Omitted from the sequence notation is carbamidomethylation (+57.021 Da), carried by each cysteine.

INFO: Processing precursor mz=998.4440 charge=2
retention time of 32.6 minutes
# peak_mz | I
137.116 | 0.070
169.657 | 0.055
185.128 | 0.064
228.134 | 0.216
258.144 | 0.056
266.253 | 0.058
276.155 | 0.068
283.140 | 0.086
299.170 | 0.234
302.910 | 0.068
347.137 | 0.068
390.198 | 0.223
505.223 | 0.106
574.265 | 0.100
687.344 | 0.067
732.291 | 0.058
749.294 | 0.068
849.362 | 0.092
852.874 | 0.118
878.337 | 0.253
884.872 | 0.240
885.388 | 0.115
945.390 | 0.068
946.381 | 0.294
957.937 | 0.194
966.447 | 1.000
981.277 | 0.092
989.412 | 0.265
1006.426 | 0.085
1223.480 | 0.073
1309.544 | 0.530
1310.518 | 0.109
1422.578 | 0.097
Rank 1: VQAM[Oxidation]QISSEKEEDDNEK, probability 99%
Intensity explained: 69%; Protein's organism: Homo sapiens
Interpreted peaks: {"228.13": "b2", "258.14": "y2-H2O", "276.16": "y2", "299.17": "b3", "347.14": "int QAM[Oxidation]", "390.20": "y3", "505.22": "y4", "574.27": "b5", "687.34": "b6", "749.29": "y6", "849.36": "y14++", "878.34": "y7", "884.87": "y15++", "966.45": "p-CH4SO++", "989.41": "y8-NH3", "1006.43": "y8", "1309.54": "y11"}

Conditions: The sample analysed here came from Homo sapiens. Experimental condition: material: formalin-fixed paraffin-embedded tumor tissue; clinical group: diffuse large B-cell lymphoma; mixed: patient tumor and super-SILAC cell line standard; extract: tryptic peptides, strong anion exchange fractionation. Cleavage enzyme: trypsin. Ions fragmented via HCD.